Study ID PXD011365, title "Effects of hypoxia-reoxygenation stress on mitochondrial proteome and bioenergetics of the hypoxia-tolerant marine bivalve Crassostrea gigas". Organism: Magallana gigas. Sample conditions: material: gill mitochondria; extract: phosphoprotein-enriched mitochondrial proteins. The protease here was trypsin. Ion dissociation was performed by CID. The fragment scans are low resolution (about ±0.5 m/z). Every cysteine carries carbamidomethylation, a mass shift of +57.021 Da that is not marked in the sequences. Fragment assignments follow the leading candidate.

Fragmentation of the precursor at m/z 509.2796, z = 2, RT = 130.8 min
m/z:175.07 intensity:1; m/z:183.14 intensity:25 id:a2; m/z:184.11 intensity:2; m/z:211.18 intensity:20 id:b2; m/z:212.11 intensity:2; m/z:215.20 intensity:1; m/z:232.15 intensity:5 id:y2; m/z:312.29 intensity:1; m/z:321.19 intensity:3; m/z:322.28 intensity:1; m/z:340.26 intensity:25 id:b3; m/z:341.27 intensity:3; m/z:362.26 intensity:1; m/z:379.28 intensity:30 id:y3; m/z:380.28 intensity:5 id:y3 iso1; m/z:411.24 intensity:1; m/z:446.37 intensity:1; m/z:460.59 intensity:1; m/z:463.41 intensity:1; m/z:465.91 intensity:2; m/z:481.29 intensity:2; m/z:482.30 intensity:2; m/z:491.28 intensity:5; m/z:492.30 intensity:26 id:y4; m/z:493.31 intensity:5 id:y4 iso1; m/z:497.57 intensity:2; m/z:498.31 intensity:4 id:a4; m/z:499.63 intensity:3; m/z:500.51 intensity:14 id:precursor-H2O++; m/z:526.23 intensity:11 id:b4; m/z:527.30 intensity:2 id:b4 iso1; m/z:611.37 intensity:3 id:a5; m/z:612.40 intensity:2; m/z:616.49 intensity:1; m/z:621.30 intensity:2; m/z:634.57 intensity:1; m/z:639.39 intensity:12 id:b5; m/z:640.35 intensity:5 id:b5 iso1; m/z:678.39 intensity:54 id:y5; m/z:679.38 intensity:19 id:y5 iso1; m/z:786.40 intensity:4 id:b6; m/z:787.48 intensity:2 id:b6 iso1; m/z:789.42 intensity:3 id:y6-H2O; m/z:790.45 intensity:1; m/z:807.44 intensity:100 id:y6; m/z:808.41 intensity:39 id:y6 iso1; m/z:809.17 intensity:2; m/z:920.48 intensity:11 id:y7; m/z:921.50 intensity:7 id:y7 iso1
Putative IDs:
  PLEWLFGR (very strong, 99%)
Chemical formula: C50H72N12O11
Error: +0.3 ppm
Bond coverage: 6 of 7
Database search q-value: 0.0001
Species: Magallana gigas
Residues whose order the peaks leave open: G7-R8